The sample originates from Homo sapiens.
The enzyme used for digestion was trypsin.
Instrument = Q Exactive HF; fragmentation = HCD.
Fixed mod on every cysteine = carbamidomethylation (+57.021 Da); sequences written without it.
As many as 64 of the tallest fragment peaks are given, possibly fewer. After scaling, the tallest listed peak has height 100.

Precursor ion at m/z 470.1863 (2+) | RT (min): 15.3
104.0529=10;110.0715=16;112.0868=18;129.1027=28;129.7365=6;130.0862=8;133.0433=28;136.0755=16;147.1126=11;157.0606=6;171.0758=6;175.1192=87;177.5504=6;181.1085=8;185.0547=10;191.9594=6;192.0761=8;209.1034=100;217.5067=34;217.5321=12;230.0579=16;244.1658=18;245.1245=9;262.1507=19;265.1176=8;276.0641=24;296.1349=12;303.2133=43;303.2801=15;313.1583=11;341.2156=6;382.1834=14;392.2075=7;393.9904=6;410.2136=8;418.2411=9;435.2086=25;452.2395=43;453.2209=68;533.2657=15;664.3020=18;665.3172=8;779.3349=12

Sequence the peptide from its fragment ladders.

The precursor at m/z 470.1863, charge 2+, has a neutral mass of 938.358 Da.

From the C-terminus, the y series, with water plus one proton (19.018) as its origin:
y1 175.1192: +156.1014 = R
y2 303.2133: +128.0941 = K
y3 418.2411: +115.0278 = D
y4 533.2657: +115.0246 = D
y5 664.3020: +131.0363 = M
y6 779.3349: +115.0329 = D
Remaining mass between the last y ion and MH+: 160.03 = C(+57.02)

The spectrum matches CDMDDKR, whose calculated mass is 938.359 Da.

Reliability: very strong, 99%
Explained peaks: 104.0529 = imm M | 112.0868 = imm R-NH3 | 133.0433 = a1 | 175.1192 = y1 | 276.0641 = b2 | 303.2133 = y2 | 418.2411 = y3 | 533.2657 = y4 | 664.3020 = y5 | 779.3349 = y6